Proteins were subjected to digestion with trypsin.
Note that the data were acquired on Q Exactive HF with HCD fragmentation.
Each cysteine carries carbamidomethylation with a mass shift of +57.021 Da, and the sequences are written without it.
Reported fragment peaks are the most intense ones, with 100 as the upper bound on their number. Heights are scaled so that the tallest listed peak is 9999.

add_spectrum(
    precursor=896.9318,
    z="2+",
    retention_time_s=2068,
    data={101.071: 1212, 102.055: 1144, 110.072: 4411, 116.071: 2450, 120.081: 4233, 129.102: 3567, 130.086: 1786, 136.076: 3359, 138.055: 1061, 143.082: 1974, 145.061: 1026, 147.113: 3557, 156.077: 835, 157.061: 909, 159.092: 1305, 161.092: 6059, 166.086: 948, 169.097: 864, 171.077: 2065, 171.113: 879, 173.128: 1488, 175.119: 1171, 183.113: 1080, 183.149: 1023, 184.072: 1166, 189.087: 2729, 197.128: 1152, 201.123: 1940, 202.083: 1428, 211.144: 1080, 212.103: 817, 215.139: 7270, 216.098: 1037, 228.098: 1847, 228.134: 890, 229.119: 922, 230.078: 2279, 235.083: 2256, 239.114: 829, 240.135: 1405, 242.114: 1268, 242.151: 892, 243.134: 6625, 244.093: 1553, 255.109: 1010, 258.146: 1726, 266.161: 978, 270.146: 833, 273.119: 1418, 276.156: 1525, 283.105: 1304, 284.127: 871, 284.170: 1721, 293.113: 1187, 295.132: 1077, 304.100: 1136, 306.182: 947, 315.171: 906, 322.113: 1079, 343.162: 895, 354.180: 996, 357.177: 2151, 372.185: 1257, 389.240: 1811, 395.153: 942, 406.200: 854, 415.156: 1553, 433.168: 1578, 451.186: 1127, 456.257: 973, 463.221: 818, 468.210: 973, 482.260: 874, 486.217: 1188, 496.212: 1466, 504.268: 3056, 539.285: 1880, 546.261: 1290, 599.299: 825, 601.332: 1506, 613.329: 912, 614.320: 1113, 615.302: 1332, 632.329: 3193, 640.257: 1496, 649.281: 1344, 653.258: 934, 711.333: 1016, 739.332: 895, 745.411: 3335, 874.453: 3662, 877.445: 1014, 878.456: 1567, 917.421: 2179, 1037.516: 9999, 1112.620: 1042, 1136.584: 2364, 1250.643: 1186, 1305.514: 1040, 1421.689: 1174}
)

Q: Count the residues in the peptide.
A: It has 15 residues.

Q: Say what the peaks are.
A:
m/z 101.071: imm Q
m/z 102.055: imm E
m/z 129.102: y1-H2O
m/z 130.086: y1-NH3
m/z 136.076: imm Y
m/z 147.113: y1
m/z 215.139: a2
m/z 243.134: b2
m/z 258.146: y2-H2O
m/z 276.156: y2
m/z 357.177: internal-IQD
m/z 389.240: y3
m/z 406.200: internal-YEI
m/z 415.156: internal-EGNN
m/z 486.217: internal-EIQD
m/z 504.268: y4
m/z 614.320: y5-H2O
m/z 615.302: y5-NH3
m/z 632.329: y5
m/z 640.257: b6-NH3
m/z 739.332: b7-NH3
m/z 745.411: y6
m/z 874.453: y7
m/z 1037.516: y8
m/z 1136.584: y9
m/z 1421.689: y12

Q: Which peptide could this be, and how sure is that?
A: LEEGNNVYEIQDLEK
Conf.: very strong

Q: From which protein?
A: Purine-cytosine permease FCY2 (FCY2, P17064), residues 2 to 16.

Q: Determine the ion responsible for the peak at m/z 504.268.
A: The ion y4 accounts for m/z 504.268: the last 4 residues (DLEK), charge 1+.

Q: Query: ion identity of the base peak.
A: m/z 1037.516 is y8: the last 8 residues (YEIQDLEK), charge 1+.

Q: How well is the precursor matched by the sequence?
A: The error is -2.0 ppm, given a calculated m/z of 896.9336.